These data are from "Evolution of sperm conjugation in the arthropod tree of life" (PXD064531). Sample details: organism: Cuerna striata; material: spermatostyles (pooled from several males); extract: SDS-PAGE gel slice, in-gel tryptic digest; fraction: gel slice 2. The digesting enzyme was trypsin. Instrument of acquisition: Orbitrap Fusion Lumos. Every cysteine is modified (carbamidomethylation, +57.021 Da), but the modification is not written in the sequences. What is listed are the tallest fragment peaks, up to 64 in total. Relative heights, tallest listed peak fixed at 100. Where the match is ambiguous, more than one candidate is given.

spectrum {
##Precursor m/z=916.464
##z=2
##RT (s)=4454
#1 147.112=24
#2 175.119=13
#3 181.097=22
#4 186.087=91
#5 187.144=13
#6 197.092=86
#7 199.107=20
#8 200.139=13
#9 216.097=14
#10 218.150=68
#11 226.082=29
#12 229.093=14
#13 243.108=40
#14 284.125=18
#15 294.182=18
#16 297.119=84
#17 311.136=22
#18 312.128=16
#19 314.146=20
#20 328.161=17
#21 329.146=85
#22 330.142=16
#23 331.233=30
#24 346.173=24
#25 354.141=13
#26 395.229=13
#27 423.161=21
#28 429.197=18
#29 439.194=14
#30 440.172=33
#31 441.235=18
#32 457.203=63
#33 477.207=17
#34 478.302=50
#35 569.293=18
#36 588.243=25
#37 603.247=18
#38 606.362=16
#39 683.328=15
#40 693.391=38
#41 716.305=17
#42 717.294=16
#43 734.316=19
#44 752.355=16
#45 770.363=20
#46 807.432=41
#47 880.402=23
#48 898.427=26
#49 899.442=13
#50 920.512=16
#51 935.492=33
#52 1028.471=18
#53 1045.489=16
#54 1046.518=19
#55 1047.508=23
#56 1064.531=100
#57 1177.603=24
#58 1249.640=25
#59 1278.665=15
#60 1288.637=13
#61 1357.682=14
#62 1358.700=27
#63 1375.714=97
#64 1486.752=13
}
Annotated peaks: y1 +K = 147.11, y2 +A = 218.15, y3 +I = 331.23, y4 +F = 478.30, y5 +Q = 606.36, y6 +S = 693.39, y7 +N = 807.43, y8 +Q = 935.49, y9 +E = 1064.53, y10 +I = 1177.60, y11 +T = 1278.67, y12 +P = 1375.71, b3 +[Acetyl]-TAN = 329.15, b4 +Q = 457.20, y2-H2O = 200.14, y9-H2O = 1046.52, y9-NH3 = 1047.51, y12-NH3 = 1358.70, y13-NH3 = 1486.75, b2-H2O = 197.09, b3-H2O = 311.14, b4-H2O = 439.19, b4-NH3 = 440.17, b8-NH3 = 880.40, int PT-H2O = 181.10, int AN = 186.09, int PT = 199.11, int SQ = 216.10, int NQ = 243.11, int QNS-H2O = 312.13, int ANQ = 314.15, int QNS = 330.14, int PTIE = 441.24, int NSQF = 477.21, int PTIEQ = 569.29
Shortlist:
* [Acetyl]-TANQPTIEQNSQFIAK (confidence 99%)
PTMs: acetylation on the N-terminus | Chemical formula: C79H126N22O28 | Theoretical neutral mass: 1830.9112 Da | Explained intensity: 68% | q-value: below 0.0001 | Order not shown by the fragments: T1-N3